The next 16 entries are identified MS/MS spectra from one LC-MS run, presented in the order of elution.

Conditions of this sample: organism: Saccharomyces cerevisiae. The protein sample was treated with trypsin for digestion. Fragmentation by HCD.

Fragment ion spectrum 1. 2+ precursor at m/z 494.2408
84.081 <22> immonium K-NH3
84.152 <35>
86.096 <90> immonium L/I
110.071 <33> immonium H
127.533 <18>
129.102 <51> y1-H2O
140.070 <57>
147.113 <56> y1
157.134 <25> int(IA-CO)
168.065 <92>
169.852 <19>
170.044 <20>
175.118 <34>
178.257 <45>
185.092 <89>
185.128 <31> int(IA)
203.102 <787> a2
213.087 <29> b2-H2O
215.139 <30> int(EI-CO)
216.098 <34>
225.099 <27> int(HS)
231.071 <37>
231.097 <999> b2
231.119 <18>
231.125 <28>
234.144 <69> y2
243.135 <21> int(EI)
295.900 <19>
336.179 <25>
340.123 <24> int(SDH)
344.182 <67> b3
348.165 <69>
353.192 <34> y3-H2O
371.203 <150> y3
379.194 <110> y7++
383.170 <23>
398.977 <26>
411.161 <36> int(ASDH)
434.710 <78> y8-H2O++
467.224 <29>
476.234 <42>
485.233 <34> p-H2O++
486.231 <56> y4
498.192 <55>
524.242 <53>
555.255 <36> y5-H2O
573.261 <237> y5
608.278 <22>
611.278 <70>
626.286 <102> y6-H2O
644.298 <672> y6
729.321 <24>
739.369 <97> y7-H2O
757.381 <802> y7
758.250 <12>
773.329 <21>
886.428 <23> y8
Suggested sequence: TEIASDHSK - near certain, 99%
Neutral mass: 986.467 Da | Residues the ladder does not order: none

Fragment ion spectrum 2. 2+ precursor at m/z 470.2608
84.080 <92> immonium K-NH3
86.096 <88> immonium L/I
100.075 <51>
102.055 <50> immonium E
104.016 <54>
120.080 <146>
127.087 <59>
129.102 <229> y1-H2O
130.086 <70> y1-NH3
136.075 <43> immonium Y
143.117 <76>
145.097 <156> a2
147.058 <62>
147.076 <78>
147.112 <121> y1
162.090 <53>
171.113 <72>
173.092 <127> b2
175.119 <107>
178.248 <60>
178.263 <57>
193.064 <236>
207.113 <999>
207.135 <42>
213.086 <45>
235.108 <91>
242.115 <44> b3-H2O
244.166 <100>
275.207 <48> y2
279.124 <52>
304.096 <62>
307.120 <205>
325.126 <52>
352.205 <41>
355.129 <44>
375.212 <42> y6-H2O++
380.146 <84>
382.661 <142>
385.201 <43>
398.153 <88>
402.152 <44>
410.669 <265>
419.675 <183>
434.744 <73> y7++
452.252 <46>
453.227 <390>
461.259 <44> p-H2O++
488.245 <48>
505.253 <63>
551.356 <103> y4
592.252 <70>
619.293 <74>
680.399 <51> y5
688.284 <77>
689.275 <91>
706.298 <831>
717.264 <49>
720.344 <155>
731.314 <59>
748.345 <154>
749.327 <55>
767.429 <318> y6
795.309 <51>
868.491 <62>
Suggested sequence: ATSEYLKK - near certain, 99%
Neutral mass: 938.507 Da | Residues the ladder does not order: Y5-L6

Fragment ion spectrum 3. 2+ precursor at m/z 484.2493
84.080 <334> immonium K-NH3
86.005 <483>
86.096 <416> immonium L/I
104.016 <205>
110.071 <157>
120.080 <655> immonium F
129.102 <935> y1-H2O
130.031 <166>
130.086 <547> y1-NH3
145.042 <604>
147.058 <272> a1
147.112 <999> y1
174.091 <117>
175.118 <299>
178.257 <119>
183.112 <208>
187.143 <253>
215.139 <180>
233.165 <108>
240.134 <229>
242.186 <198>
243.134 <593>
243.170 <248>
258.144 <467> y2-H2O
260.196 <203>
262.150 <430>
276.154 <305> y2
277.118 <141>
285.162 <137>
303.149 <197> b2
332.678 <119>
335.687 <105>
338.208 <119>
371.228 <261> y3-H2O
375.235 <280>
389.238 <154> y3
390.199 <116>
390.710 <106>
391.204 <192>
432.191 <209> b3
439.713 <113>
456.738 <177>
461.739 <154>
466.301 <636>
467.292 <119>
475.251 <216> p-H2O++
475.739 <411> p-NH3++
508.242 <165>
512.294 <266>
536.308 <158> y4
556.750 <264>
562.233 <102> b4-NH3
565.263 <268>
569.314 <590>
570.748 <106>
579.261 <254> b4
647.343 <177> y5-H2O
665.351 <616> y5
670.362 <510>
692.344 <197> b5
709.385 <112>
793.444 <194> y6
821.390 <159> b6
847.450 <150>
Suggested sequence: C[+71.0371]KEFIEK - very likely, 90%
Neutral mass: 966.484 Da

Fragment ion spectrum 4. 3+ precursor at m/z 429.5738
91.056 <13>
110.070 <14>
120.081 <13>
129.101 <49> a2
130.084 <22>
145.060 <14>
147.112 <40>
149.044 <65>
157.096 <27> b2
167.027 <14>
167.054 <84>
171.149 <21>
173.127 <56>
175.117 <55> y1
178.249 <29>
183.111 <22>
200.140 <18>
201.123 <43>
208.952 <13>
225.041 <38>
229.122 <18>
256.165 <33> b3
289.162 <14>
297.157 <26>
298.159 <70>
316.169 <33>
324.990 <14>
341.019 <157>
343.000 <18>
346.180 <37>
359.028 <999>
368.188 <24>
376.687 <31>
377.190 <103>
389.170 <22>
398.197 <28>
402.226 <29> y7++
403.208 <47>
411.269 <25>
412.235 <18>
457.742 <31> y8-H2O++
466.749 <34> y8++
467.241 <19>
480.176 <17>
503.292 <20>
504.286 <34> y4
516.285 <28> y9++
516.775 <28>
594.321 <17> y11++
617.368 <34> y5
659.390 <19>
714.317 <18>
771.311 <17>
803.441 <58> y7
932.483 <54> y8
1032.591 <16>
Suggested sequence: VGVVEGELNSKR - near certain, 99%
Neutral mass: 1285.700 Da | Residues the ladder does not order: G6-E7, N9-K11

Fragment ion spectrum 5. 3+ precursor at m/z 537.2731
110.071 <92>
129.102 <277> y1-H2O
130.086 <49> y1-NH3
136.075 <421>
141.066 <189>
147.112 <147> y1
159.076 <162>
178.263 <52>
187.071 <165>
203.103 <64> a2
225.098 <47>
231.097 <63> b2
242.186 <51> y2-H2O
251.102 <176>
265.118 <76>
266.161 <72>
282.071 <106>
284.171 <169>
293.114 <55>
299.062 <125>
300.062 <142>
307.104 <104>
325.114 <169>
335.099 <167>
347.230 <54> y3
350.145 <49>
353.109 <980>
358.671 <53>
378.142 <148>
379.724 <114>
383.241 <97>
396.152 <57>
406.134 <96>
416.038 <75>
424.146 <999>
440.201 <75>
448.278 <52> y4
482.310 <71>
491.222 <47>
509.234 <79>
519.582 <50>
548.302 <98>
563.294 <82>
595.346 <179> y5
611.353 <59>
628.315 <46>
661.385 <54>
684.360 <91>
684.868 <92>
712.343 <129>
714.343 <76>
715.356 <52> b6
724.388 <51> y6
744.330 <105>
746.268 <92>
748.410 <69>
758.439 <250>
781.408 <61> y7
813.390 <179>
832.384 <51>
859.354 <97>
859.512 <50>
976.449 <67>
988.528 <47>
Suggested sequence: TEKEINNGEFTSIK - very likely, 90%
Neutral mass: 1608.797 Da | Residues the ladder does not order: T1-E2, K3-N6, S12-I13

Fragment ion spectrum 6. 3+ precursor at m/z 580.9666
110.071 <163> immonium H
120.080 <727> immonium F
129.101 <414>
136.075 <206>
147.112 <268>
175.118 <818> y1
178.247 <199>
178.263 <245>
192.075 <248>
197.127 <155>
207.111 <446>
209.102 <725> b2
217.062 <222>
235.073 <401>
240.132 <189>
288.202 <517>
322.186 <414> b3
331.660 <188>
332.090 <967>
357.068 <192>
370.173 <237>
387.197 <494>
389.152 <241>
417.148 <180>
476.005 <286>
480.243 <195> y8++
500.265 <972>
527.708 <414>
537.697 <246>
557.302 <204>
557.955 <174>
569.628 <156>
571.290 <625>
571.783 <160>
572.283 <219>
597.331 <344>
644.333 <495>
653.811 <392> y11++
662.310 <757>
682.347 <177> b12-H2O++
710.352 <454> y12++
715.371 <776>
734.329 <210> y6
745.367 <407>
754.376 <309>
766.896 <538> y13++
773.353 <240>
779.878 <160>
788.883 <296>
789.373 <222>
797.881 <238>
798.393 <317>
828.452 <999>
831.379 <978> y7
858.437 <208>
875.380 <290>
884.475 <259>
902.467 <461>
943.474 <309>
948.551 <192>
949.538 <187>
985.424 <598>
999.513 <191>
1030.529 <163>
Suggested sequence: AHLLAFEKPEC[+71.0371]AGQR - very likely, 90%
Neutral mass: 1739.878 Da

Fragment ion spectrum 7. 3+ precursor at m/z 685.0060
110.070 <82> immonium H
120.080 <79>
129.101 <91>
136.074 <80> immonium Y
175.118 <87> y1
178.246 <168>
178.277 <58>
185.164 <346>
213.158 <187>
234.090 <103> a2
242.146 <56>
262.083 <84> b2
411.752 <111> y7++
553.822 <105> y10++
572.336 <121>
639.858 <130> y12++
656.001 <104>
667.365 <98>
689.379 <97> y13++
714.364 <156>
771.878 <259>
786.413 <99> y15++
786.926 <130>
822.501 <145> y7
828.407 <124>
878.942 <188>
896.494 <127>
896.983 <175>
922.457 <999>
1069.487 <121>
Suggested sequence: SC[+71.0371]GYGHVGDGNIHLNIAVR - very likely, 90%
Neutral mass: 2051.996 Da

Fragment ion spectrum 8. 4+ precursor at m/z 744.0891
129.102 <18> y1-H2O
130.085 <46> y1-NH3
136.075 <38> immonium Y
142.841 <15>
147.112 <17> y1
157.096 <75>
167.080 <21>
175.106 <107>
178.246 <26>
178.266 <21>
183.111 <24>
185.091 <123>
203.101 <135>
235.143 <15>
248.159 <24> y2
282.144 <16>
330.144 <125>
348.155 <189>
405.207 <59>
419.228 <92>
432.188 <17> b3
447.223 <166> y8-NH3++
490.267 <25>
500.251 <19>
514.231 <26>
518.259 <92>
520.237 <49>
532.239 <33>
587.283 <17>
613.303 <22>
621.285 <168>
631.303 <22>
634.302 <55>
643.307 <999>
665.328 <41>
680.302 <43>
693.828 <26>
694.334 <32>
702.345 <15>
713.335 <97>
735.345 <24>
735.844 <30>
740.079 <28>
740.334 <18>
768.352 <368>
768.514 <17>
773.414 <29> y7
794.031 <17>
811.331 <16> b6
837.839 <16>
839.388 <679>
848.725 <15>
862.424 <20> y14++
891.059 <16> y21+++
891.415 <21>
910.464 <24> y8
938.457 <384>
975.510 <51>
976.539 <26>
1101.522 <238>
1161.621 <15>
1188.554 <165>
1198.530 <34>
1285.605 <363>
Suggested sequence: C[+71.0371]KEYTDC[+71.0371]QHFEFLNYHNNPSLTK - very likely, 90%
Neutral mass: 2972.327 Da

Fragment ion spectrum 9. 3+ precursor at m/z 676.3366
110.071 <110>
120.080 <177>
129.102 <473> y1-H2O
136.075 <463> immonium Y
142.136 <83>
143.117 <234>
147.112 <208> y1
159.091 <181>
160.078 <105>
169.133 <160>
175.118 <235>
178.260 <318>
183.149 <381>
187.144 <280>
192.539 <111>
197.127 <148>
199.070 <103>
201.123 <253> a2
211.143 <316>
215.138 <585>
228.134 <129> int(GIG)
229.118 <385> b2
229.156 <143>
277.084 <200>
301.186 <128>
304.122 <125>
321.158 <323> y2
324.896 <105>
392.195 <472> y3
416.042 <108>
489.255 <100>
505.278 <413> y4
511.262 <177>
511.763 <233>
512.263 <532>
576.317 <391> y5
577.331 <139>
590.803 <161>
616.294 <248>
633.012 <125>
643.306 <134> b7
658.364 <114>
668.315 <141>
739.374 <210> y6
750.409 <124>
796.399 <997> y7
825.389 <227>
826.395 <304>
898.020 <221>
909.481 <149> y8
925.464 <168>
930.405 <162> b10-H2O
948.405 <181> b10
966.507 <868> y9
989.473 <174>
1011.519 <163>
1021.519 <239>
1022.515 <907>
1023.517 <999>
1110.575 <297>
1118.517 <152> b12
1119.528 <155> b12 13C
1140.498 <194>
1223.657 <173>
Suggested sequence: LDAGTNATM[+15.9949]GIGLGYALAC[+71.0371]K - very likely, 90%
Neutral mass: 2025.988 Da

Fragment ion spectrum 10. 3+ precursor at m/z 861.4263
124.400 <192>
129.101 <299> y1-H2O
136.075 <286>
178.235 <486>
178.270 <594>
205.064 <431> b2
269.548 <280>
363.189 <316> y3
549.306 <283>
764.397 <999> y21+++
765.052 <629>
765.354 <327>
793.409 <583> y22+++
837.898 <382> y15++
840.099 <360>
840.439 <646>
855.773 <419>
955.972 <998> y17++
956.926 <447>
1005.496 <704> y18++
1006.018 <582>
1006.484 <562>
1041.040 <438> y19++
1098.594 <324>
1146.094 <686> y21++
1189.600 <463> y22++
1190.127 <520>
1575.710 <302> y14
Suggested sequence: GM[Oxidation]SPLAVHVVNVLGGREEDGWSEK - very likely, 90%
Neutral mass: 2581.257 Da | Residues the ladder does not order: G1-M2, P4-L5, H8-V9, N11-W21, S22-K24

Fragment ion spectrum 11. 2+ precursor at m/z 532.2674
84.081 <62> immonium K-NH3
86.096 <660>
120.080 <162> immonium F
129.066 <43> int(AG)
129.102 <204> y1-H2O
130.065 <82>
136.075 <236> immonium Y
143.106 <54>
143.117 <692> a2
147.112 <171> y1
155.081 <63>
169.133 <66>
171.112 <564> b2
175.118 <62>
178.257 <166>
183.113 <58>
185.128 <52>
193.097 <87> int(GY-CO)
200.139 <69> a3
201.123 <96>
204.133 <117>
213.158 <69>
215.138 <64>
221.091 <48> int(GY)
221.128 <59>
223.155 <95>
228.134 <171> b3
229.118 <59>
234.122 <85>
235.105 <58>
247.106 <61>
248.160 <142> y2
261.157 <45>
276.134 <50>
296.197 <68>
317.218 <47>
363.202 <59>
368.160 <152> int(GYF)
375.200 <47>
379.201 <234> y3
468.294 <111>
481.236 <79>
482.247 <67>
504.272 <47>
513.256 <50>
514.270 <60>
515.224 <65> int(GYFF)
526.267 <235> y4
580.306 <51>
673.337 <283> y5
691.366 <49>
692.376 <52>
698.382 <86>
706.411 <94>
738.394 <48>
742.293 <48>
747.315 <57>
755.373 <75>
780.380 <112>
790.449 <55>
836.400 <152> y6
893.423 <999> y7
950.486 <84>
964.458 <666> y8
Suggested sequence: VAGYFFMTK - near certain, 99%
Neutral mass: 1062.520 Da | Residues the ladder does not order: none

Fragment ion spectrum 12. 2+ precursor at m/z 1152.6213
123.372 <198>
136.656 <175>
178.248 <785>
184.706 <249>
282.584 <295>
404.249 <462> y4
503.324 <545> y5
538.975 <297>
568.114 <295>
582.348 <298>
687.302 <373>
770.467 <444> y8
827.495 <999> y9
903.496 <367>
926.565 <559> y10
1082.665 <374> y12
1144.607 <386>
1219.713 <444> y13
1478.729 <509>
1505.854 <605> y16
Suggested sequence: IAEWADITNAHGVVGPGIVSGLK - very likely, 90%
Neutral mass: 2303.228 Da | Residues the ladder does not order: I1-I7, T8-A10, G12-V13, P16-I18, S20-K23

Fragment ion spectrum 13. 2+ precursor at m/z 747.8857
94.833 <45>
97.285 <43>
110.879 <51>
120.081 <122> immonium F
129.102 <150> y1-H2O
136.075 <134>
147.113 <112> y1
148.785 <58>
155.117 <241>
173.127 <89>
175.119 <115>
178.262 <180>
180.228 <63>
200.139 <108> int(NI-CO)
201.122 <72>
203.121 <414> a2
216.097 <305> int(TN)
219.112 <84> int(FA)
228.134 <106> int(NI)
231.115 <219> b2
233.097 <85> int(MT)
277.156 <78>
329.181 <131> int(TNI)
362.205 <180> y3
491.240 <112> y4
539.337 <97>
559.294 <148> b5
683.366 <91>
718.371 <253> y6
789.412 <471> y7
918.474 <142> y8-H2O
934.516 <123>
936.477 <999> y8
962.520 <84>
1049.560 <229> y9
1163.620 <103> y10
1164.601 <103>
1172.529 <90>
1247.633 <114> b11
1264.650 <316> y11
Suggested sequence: VMTNIFANLENTK - near certain, 99%
Neutral mass: 1493.757 Da | Residues the ladder does not order: V1-M2, N8-L9

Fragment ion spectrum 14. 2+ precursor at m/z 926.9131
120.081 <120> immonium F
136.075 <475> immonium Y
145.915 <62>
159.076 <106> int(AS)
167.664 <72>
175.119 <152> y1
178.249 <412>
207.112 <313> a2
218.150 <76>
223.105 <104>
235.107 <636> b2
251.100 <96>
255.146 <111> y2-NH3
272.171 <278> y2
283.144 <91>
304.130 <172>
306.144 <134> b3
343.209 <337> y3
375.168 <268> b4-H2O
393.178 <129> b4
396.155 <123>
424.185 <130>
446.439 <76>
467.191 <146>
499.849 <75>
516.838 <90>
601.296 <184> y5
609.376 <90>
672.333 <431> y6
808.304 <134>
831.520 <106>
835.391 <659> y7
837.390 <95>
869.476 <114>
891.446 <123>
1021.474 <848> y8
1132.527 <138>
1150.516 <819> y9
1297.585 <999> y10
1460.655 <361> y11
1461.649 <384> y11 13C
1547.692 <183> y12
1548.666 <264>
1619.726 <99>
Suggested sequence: YAASYFEWYAEEAPR - near certain, 99%
Neutral mass: 1851.812 Da | Residues the ladder does not order: Y1-A2

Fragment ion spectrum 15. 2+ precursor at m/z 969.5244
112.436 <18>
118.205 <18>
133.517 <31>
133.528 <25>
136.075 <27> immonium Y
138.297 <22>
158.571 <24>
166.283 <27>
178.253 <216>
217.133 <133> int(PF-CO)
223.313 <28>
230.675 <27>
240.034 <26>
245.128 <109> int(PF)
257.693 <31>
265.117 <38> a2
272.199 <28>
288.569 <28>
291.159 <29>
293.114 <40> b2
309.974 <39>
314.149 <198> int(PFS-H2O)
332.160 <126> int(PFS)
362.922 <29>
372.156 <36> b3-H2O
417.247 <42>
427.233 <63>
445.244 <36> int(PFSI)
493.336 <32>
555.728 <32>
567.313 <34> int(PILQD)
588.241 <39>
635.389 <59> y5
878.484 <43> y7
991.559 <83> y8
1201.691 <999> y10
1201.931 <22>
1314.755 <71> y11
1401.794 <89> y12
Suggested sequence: EYPFSIPILQDVTFLR - very likely, 90%
Neutral mass: 1937.034 Da | Residues the ladder does not order: E1-Y2, P3-F4, P7-I8, Q10-D11, V12-R16

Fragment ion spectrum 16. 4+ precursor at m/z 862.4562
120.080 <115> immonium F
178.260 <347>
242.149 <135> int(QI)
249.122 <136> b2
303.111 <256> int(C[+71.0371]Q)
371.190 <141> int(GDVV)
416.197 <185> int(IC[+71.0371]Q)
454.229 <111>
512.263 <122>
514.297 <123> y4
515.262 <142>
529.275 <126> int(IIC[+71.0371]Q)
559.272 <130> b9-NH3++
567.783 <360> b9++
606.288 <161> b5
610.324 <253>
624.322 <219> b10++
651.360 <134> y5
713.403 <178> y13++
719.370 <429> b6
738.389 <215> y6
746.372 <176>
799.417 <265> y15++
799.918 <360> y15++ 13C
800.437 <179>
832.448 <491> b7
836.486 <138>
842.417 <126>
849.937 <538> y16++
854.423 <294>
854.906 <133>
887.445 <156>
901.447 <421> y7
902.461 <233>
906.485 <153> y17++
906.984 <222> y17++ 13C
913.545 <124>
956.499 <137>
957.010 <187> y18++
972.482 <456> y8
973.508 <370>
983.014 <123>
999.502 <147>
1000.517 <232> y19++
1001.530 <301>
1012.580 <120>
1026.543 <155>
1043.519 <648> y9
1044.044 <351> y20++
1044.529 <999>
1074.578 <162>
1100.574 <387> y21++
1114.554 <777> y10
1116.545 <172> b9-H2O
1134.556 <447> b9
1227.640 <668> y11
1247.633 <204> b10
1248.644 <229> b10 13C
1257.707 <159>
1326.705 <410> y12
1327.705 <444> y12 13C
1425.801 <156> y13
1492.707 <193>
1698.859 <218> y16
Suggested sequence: FTNKDIIC[+71.0371]QIISSTITGDVVLAAAYSHELPR - very likely, 90%
Neutral mass: 3445.796 Da